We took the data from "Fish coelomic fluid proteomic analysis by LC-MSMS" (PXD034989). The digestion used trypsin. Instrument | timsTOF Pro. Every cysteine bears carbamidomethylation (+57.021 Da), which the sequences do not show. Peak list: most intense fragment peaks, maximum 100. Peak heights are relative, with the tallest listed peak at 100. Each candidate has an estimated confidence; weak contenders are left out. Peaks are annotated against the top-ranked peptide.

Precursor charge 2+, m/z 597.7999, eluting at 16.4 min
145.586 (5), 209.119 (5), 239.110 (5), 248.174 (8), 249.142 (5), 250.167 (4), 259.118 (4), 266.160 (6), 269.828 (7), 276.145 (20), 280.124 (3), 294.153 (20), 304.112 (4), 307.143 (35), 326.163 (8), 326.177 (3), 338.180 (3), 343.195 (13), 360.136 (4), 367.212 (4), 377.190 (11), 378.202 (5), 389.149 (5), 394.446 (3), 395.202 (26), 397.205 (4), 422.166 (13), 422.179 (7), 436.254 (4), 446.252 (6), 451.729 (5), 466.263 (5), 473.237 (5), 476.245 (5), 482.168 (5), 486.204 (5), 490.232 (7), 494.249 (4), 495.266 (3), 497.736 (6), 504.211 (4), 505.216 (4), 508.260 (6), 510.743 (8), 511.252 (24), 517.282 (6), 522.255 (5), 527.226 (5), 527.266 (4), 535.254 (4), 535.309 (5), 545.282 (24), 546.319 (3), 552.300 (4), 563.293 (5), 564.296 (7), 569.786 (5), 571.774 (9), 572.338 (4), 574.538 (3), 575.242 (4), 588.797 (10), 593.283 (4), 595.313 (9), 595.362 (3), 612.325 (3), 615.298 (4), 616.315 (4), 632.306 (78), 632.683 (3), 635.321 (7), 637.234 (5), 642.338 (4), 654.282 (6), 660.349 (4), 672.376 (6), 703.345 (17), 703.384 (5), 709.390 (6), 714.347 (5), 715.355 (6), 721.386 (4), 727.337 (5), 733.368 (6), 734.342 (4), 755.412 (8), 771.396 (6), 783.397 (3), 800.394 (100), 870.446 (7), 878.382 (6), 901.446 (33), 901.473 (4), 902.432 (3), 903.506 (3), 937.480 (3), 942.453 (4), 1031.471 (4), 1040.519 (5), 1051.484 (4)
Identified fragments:
307.143	y2+ +CK
422.166	y3+ +D
535.254	y4+ +I
632.306	y5+ +P
703.345	y6+ +A
800.394	y7+ +P
901.446	y8+ +T
294.153	b3+ +GVH
395.202	b4+ +T
563.293	b6+ +PA
660.349	b7+ +P
510.743	y9-H2O++
511.252	y9-NH3++
276.145	b3-H2O+
377.190	b4-H2O+
545.282	b6-H2O+
642.338	b7-H2O+
755.412	b8-H2O+
870.446	b9-H2O+
266.160	a3+
588.797	p-H2O++
338.180	internal VHT
389.149	internal IDC
397.205	internal APID
486.204	internal PIDC
Proposed peptide: GVHTPAPIDCK 99%
PTMs: only the fixed ones | Formula: C51H83N15O16S | Theoretical neutral mass: 1193.5863 Da | Matched intensity: 56% | Cleavages seen: 7 of 10 | Order not shown by the fragments: G1-H3, C10-K11